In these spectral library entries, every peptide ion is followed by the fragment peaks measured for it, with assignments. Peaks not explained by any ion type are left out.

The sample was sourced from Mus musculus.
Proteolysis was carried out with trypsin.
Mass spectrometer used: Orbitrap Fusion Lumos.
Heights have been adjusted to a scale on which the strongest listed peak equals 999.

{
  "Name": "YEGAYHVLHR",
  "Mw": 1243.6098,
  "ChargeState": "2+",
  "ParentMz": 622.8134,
  "mass": [102.055, 110.072, 136.076, 175.120, 209.141, 237.136, 265.120, 293.116, 295.155, 301.132, 312.181, 331.202, 350.138, 400.201, 425.264, 429.193, 524.334, 661.391, 824.464, 952.512, 1081.554],
  "abundance": [40, 493, 999, 347, 46, 52, 292, 141, 74, 78, 85, 77, 150, 47, 224, 68, 219, 301, 155, 371, 121],
  "label": ["imm E", "imm H", "imm Y", "y1", "internal HV-CO", "internal HV", "a2", "b2", "y2-NH3", "internal YH", "y2", "y5 2+", "b3", "internal YHV", "y3", "internal GAYH", "y4", "y5", "y6", "y8", "y9"]
}
Estimated confidence: 0.99